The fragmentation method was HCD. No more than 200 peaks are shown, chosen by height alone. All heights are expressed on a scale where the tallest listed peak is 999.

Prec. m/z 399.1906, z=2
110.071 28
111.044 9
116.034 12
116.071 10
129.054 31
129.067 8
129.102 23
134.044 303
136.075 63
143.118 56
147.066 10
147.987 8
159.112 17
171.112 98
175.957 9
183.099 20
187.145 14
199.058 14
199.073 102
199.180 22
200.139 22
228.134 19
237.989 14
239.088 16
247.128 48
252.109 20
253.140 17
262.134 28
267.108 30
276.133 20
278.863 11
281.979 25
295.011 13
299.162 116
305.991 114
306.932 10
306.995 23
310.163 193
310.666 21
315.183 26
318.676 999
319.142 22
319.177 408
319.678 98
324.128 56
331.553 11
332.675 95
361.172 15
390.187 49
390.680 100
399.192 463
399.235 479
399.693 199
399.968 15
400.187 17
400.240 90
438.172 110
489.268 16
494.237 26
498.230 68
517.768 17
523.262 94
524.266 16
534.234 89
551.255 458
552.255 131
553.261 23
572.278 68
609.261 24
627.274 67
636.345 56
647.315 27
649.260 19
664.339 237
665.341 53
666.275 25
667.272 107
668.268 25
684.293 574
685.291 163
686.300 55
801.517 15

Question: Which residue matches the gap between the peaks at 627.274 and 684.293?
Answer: The gap comes to 57.019. The residue that fits is glycine (G), residue mass 57.021.

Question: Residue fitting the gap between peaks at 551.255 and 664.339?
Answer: That is a gap of 113.084, so it matches leucine or isoleucine (L/I) (residue mass 113.084).

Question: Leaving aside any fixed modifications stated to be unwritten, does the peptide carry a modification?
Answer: Yes, namely deamidation on N7.

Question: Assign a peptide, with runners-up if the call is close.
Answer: LGEHNIN[+0.9840] [very high]

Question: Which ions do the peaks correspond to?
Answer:
y6	684.293
prec++	399.192
b5	551.255
y1	134.044
b6	664.339
prec++ 13C	399.693
y6 13C	685.291
b5 13C	552.255
internal-GEHN	438.172
y6-NH3	667.272
prec-NH3++	390.680
b2	171.112
b6++	332.675
a5	523.262
b5-NH3	534.234
y4	498.230
y5	627.274
a2	143.118
internal-GEH	324.128
a6	636.345
y6 13C2	686.300
b6 13C	665.341
prec-H2O++	390.187
y2	247.128
internal-EH	267.108
imm. H	110.071
b6-NH3	647.315
internal-EHNI	494.237
y6-H2O	666.275
y5-H2O	609.261
b5 13C2	553.261
internal-NI-CO	200.139
b5++	276.133
internal-HN	252.109
internal-NI	228.134
a5 13C	524.266
y3	361.172
y1-H2O	116.034